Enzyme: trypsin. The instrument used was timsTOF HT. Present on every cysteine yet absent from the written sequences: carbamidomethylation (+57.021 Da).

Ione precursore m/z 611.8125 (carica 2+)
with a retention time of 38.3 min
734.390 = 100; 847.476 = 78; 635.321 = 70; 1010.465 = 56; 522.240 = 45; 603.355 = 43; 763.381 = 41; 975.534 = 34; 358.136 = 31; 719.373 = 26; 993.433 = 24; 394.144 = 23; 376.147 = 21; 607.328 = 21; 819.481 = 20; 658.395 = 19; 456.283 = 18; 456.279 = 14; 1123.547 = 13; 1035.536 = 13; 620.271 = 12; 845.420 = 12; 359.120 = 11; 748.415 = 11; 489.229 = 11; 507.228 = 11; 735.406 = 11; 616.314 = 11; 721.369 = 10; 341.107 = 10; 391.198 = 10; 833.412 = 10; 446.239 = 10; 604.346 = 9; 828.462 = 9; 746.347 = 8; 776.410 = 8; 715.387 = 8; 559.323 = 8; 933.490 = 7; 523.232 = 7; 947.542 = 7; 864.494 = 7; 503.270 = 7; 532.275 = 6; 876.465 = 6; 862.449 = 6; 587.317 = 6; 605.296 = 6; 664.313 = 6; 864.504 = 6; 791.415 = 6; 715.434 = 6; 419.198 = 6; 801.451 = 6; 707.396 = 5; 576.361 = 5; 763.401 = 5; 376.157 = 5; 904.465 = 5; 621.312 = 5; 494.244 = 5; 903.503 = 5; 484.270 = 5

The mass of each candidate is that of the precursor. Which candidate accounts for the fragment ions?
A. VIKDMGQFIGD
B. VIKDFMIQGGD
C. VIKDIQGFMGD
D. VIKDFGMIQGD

Option B.

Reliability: almost certain
Ions assigned: y4-H2O 358.136, y4-NH3 359.120, y4 376.147, internal-KDF 391.198, internal-DFM 394.144, b4 456.283, y5 489.229, internal-DFMI 507.228, internal-KDFM 522.240, b5 603.355, y6 620.271, b6 734.390, a7 819.481, b7 847.476, a8 947.542, b8 975.534, y9-NH3 993.433, y9 1010.465, y10 1123.547